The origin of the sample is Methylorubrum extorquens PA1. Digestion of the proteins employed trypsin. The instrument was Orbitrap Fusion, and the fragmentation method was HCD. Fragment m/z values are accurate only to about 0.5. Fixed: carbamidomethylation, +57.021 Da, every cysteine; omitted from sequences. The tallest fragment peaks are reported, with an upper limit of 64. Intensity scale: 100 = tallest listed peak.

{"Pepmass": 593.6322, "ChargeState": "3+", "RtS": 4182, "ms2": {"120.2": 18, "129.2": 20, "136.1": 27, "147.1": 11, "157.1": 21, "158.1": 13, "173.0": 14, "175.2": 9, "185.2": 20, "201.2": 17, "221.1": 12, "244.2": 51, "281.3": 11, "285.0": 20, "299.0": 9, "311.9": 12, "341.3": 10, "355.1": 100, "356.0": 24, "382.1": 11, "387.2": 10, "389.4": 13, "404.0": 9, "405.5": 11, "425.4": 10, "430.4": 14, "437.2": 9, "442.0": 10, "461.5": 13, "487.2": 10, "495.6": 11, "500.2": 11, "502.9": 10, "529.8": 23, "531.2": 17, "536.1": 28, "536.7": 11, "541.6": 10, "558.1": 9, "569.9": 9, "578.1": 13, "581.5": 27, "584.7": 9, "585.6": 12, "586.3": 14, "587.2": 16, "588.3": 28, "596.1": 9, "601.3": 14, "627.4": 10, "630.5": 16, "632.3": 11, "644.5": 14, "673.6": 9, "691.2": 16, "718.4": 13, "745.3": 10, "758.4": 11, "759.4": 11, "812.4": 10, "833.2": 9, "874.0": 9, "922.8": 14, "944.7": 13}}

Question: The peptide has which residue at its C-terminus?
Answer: K, that is, lysine.

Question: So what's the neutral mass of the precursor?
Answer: M = (m/z − 1.00728) × 3 = 1777.875 Da.

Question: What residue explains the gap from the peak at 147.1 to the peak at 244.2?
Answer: The spacing comes out at 97.1. That corresponds to proline (P), residue mass 97.1.

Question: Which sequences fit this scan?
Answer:
1. ALSDLNAATYESLADPK [99%]

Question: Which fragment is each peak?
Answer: [(147.1, "y1"), (244.2, "y2"), (430.4, "y4"), (630.5, "y6"), (185.2, "b2"), (387.2, "b4"), (129.2, "y1-H2O"), (136.1, "imm(Y)")]

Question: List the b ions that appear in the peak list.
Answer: b2 and b4.

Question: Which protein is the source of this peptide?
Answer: Iron ABC transporter substrate-binding protein (BK022_05470, A0A1S1PBS0), residues 134 to 150.